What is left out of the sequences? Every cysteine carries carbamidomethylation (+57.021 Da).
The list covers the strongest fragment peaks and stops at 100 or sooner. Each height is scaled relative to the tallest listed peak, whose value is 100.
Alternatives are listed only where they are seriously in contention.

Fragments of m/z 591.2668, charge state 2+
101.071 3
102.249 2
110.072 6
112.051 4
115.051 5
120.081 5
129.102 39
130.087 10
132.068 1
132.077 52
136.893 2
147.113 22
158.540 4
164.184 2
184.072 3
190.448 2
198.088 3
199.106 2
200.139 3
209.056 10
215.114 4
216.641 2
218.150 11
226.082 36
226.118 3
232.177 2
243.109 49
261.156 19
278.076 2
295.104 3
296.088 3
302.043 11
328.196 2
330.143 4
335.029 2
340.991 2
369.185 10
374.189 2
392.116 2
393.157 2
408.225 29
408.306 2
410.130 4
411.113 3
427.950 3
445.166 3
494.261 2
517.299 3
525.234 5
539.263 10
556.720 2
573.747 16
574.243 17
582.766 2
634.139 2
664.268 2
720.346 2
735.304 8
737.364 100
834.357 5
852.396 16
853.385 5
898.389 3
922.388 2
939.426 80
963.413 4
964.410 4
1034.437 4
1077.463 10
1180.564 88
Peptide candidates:
1. NQSDPTMFNK (very strong)
Modified residues: none | Precursor mass error: +0.7 ppm | Intensity explained: 57% | Bond coverage: 7 of 9 | Protein: Acetolactate synthase isozyme 1 small subunit (ilvN, P0ADG0) | Position in protein: 81-90 | Species: Escherichia coli | Observed mass: 1180.519 Da
Matched peaks: immonium Q 101.071, immonium F 120.081, y1-H2O 129.102, y1-NH3 130.087, y1 147.113, PT internal 199.106, a2 215.114, b2-NH3 226.082, b2 243.109, y2 261.156, b3 330.143, y6^2 369.185, MFN internal 393.157, y3 408.225, b4 445.166, y9-H2O^2 525.234, y4 539.263, y6-NH3 720.346, y6 737.364, y7 852.396, y8-NH3 922.388, y8 939.426

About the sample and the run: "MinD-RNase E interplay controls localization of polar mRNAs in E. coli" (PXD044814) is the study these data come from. Origin (species): Escherichia coli. Sample conditions: strain: chi1488 (minicell-producing); material: minicells (cell poles); extract: anti-GFP pull-down of MS2-GFP-bound RNA, on-bead tryptic digest. The protein sample was treated with trypsin for digestion. The instrument in this experiment was Q Exactive Plus. Note that fragments of known charge are reported as if singly charged.